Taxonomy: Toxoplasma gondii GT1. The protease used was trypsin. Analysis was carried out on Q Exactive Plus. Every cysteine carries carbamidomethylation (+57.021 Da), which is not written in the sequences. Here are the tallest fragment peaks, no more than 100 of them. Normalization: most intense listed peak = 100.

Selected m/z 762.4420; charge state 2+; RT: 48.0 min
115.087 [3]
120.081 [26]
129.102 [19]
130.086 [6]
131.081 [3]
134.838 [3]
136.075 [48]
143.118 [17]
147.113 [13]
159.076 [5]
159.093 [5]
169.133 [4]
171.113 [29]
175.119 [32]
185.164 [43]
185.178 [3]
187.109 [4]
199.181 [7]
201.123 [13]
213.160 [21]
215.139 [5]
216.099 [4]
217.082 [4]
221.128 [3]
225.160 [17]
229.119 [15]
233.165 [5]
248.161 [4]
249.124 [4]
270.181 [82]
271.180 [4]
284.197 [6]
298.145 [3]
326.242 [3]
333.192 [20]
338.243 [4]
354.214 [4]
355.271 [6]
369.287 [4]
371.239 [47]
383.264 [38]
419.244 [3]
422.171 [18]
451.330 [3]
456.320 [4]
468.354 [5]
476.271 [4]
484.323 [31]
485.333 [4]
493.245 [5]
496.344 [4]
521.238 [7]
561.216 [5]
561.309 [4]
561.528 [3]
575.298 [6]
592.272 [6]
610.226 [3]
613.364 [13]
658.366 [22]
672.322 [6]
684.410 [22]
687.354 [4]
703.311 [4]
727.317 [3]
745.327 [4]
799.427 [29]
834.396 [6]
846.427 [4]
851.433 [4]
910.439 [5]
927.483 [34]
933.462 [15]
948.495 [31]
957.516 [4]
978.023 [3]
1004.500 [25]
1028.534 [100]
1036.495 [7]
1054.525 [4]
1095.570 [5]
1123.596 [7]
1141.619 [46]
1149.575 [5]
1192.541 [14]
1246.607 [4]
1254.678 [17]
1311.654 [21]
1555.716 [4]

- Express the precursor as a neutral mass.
  Mass (neutral) 1522.869 Da, computed as (m/z − 1.00728) × 2.

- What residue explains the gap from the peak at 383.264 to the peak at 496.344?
  gap=113.080; residue=leucine or isoleucine (L/I); residue mass=113.084

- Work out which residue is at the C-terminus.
  Arginine (R).

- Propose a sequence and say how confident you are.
  GIVLLTQDAELPVR [0.99]

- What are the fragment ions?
  - y1, 175.119
- y3, 371.239
- y4, 484.323
- y5, 613.364
- y6, 684.410
- y7, 799.427
- y8, 927.483
- y9, 1028.534
- y10, 1141.619
- b2, 171.113
- b3, 270.181
- b4, 383.264
- b5, 496.344
- y3-NH3, 354.214
- y10-H2O, 1123.596
- a2, 143.118
- a4, 355.271
- a5, 468.354
- int IV-CO, 185.164
- int IV, 213.160
- int LT, 215.139
- int IVL, 326.242

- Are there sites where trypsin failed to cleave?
  It has none.

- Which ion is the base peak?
  At m/z 1028.534: y9, corresponding to the last 9 residues (TQDAELPVR), charge 1+.

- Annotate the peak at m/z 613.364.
  You are looking at y5 at m/z 613.364, which corresponds to the last 5 residues (ELPVR), charge 1+.